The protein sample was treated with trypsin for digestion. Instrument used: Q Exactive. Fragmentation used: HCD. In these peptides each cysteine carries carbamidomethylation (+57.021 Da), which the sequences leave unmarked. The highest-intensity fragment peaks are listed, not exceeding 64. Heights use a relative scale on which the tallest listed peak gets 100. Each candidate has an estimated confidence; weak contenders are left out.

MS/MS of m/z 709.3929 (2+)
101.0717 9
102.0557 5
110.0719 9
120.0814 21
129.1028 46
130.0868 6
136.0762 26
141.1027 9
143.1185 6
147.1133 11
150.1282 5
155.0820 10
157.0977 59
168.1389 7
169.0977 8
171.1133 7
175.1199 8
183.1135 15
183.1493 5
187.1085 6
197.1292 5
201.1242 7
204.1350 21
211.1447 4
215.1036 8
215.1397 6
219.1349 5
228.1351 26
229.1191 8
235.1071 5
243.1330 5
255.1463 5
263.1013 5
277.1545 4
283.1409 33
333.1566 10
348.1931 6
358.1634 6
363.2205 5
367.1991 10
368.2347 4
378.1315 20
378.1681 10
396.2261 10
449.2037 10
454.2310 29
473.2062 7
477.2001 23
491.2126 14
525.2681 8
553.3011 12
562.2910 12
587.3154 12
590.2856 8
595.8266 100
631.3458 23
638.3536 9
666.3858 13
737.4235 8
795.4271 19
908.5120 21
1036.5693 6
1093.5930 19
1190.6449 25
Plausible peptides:
- GVAPGQLELVSYGK - very high, 99%
PTMs: none
Elemental formula: C64H104N16O20
Precursor error: +7.0 ppm
Explained intensity: 69%
Neutral mass: 1416.771 Da
Specificity: one end was not made by the enzyme
Order not fixed by the main ion series: G1-V2
What each peak is: 101.0717 -> Imm-Q, 102.0557 -> Imm-E, 129.1028 -> a2, 130.0868 -> y1-NH3, 136.0762 -> Imm-Y, 141.1027 -> internal AP-CO, 143.1185 -> internal VA-CO, 147.1133 -> y1, 155.0820 -> internal PG, 157.0977 -> b2, 169.0977 -> internal AP, 171.1133 -> internal VA, 187.1085 -> y2-NH3, 204.1350 -> y2, 215.1397 -> internal LE-CO, 228.1351 -> b3, 243.1330 -> internal LE, 283.1409 -> internal PGQ, 367.1991 -> y3, 396.2261 -> internal PGQL, 454.2310 -> y4, 525.2681 -> internal PGQLE, 553.3011 -> y5, 587.3154 -> y11-NH3^2+, 595.8266 -> y11^2+, 631.3458 -> y12^2+, 638.3536 -> internal PGQLEL, 666.3858 -> y6, 795.4271 -> y7, 908.5120 -> y8, 1036.5693 -> y9, 1093.5930 -> y10, 1190.6449 -> y11